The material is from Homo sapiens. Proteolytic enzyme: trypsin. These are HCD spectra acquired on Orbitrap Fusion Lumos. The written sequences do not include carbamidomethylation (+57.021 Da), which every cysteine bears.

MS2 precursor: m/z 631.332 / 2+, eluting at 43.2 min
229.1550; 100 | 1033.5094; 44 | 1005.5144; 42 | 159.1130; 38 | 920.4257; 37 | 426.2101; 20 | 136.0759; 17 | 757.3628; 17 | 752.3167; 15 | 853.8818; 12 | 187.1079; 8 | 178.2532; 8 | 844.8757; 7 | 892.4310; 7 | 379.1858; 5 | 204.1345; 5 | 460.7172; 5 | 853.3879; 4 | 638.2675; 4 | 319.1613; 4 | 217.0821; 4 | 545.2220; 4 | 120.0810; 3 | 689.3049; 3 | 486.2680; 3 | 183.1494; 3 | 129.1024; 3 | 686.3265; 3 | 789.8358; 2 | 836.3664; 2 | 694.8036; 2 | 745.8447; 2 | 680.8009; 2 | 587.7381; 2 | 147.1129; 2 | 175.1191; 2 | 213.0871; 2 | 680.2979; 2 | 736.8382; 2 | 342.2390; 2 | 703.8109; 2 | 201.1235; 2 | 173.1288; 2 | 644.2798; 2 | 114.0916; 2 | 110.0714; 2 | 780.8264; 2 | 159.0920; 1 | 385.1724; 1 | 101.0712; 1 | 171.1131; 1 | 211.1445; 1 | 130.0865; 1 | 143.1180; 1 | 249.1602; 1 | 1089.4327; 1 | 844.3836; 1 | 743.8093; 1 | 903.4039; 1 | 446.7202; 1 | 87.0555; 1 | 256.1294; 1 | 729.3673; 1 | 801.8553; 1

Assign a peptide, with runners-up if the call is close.
  GRPDPYAYIPL	very high, 99%

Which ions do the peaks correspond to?
y2 = 229.1550; y3 = 342.2390; b4 = 426.2101; b6 = 686.3265; b7 = 757.3628; b7^2 = 379.1858; b8 = 920.4257; b8^2 = 460.7172; b9 = 1033.5094; y1-H2O = 114.0916; y2-H2O = 211.1445; b8-NH3 = 903.4039; a7 = 729.3673; a8 = 892.4310; a9 = 1005.5144; int(PD) = 213.0871; Imm-Y = 136.0759

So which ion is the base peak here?
What appears at m/z 229.1550 is y2, namely the last 2 residues (PL), charge 1+.

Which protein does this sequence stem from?
RRP12-like protein (RRP12, Q5JTH9), residues 1246 to 1256.

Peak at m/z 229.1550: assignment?
m/z: 229.1550 | Ion: y2 | Description: the last 2 residues (PL), charge 1+